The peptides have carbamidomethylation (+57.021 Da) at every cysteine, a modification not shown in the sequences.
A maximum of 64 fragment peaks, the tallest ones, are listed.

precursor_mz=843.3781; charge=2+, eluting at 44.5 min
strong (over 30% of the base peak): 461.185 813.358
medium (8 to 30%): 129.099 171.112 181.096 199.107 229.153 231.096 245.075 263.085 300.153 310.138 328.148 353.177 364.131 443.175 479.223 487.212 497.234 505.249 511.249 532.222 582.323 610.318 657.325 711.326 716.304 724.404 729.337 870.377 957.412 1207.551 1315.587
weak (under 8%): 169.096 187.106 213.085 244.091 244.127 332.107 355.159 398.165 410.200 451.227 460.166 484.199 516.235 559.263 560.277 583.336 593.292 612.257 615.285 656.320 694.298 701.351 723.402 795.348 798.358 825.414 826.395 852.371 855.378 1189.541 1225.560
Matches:
* GLTDDQVSGPPSAPTED - 99%
Elemental formula: C69H108N18O31 | Backbone bonds with an ion: 9 of 16 | Organism: Mus musculus | Precursor neutral mass: 1684.742 Da
Fragment matches: 169.096 int AP; 171.112 b2; 181.096 int PT-H2O; 187.106 int VS; 199.107 int PT; 213.085 int TE-H2O; 231.096 int TE; 244.091 int DQ; 244.127 int VSG; 245.075 y2-H2O; 263.085 y2; 310.138 int PTE-H2O; 328.148 int PTE; 332.107 int TDD; 353.177 int PPSA; 364.131 y3; 443.175 y4-H2O; 460.166 int TDDQ; 461.185 y4; 484.199 b5-H2O; 532.222 y5; 612.257 b6-H2O; 711.326 b7-H2O; 716.304 y7; 729.337 b7; 795.348 y8-H2O; 798.358 b8-H2O; 813.358 y8; 852.371 y9-H2O; 855.378 b9-H2O; 870.377 y9; 957.412 y10; 1207.551 b13-H2O; 1225.560 b13

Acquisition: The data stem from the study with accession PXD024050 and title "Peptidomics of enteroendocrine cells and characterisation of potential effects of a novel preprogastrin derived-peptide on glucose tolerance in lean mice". Taxon: Mus musculus. Protease: none. Which instrument? Q Exactive.